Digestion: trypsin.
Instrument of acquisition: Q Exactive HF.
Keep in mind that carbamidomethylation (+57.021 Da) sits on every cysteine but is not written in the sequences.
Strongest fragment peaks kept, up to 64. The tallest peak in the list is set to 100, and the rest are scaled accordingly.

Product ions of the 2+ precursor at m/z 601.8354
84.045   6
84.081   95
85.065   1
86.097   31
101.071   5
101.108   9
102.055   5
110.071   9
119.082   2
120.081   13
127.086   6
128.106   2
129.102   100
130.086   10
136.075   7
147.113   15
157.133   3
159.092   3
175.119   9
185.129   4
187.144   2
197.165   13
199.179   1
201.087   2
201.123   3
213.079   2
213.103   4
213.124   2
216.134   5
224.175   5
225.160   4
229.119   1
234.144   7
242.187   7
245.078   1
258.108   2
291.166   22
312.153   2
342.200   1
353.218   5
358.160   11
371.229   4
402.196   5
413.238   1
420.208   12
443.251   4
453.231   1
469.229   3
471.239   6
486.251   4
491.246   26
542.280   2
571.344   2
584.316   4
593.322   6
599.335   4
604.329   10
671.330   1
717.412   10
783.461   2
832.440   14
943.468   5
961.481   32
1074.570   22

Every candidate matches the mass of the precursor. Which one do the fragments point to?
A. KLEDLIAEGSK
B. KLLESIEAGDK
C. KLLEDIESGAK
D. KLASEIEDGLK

(A)

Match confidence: 99%
Matched peaks: 84.045 (imm. E-H2O), 84.081 (imm. K-NH3), 86.097 (imm. L/I), 101.108 (a1+), 102.055 (imm. E), 129.102 (y1-H2O+), 130.086 (y1-NH3+), 147.113 (y1+), 157.133 (internal IA-CO), 185.129 (internal IA), 201.087 (internal AE), 201.123 (internal DL-CO), 216.134 (y2-H2O+), 224.175 (b2-H2O+), 225.160 (b2-NH3+), 229.119 (internal DL), 234.144 (y2+), 242.187 (b2+), 245.078 (internal ED), 258.108 (internal AEG), 291.166 (y3+), 342.200 (internal DLI), 353.218 (b3-H2O+), 358.160 (internal LED), 371.229 (b3+), 402.196 (y4-H2O+), 413.238 (internal DLIA), 420.208 (y4+), 469.229 (b4-NH3+), 486.251 (b4+), 491.246 (y5+), 571.344 (a5+), 593.322 (prec-NH3++), 599.335 (b5+), 604.329 (y6+), 717.412 (y7+), 783.461 (b7+), 832.440 (y8+), 943.468 (y9-H2O+), 961.481 (y9+), 1074.570 (y10+)